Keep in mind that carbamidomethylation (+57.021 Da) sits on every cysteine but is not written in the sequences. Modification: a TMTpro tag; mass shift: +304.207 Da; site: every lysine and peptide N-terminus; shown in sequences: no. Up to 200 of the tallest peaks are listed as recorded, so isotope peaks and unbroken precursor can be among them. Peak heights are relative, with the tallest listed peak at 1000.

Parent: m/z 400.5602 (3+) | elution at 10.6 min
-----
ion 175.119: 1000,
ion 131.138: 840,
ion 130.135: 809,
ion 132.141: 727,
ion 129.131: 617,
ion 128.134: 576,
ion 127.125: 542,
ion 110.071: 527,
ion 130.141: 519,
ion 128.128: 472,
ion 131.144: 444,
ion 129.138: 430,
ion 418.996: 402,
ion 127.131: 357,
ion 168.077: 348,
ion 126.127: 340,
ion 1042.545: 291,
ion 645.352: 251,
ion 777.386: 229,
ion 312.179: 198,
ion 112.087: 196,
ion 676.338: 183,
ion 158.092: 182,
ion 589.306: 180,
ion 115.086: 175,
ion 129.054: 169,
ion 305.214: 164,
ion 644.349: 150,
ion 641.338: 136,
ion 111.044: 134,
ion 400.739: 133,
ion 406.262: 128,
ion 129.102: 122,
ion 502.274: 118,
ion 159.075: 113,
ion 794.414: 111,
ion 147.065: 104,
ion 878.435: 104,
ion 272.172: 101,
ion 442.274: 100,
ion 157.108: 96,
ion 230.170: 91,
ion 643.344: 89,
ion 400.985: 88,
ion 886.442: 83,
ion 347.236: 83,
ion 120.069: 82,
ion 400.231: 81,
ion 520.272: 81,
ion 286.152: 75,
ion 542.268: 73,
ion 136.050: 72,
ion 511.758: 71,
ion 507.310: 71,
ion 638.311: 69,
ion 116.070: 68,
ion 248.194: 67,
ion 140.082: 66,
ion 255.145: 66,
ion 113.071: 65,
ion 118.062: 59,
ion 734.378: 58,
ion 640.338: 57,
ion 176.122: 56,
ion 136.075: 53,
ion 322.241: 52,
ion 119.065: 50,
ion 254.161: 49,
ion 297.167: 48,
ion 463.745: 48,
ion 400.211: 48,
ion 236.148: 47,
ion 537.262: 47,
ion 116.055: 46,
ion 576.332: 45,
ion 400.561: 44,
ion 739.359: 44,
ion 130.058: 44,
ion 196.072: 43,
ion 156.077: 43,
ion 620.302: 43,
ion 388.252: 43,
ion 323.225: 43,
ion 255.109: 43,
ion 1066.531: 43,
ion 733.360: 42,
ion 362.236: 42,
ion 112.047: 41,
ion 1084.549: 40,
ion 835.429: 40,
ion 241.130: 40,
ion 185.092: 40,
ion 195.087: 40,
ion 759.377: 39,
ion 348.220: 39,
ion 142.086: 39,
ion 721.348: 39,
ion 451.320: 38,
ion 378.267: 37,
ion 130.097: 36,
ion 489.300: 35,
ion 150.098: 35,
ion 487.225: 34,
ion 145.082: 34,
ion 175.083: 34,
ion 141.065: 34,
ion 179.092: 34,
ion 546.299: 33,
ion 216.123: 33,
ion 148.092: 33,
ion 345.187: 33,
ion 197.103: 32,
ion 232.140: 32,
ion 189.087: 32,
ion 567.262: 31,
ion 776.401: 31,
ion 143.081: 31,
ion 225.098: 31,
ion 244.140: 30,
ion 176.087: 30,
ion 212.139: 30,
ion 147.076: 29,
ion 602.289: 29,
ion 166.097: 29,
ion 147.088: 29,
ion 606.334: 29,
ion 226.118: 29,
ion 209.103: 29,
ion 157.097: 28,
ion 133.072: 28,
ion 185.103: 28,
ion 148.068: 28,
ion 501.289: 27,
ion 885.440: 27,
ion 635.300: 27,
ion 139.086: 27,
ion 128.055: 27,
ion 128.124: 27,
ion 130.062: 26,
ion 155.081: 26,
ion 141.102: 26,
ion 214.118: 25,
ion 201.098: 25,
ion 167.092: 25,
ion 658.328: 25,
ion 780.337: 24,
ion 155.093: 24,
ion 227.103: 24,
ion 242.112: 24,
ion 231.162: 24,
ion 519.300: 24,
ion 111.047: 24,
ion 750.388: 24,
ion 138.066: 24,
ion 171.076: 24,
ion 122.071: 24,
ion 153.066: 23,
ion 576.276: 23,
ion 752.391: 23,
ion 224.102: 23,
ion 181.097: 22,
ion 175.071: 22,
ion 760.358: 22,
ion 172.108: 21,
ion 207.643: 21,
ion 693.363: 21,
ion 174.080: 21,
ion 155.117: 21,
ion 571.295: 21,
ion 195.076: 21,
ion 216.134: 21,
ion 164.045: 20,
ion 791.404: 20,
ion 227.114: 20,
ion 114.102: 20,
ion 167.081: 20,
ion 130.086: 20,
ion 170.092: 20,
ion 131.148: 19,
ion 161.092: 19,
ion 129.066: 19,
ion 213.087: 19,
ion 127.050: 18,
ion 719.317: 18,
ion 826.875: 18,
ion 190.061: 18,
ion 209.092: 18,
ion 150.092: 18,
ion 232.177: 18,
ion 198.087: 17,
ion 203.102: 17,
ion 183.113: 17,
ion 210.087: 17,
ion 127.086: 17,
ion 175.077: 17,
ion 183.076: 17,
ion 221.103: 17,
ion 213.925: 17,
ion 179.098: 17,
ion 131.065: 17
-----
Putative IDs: {"TTSSSTRR": 0.90}
Modified residues: only the fixed ones
Share of listed intensity explained: 53%
Bond coverage: 5 of 7
Protein: Keratin, type II cytoskeletal 1 (KRT1, P04264)
Location: 31-38
Organism: Homo sapiens
Order not fixed by the main ion series: S5-R7
Marked peaks: 175.119 y1 | 519.300 y4 | 606.334 y5 | 693.363 y6 | 794.414 y7 | 406.262 b1 | 507.310 b2 | 157.108 y1-18 | 158.092 y1-17 | 501.289 y4-18 | 502.274 y4-17 | 589.306 y5-17 | 676.338 y6-17 | 776.401 y7-18 | 777.386 y7-17 | 489.300 b2-18 | 576.332 b3-18 | 750.388 b5-18 | 378.267 a1 | 400.561 prec^3 | 345.187 int(STR) | 112.087 imm R-17 | 305.214 tag ion | 126.127 reporter | 127.125 reporter | 127.131 reporter | 128.124 reporter | 128.128 reporter | 128.134 reporter | 129.131 reporter | 129.138 reporter | 130.135 reporter | 130.141 reporter | 131.138 reporter | 131.144 reporter | 131.148 reporter | 132.141 reporter | 176.122 y1 iso1

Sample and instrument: Sample from Mus musculus. The sample: material: chondrocytes; extract: phosphopeptide enriched (Fe-NTA); fraction: 07. Enzyme used for proteolysis: trypsin. Instrument of acquisition: Orbitrap Fusion Lumos.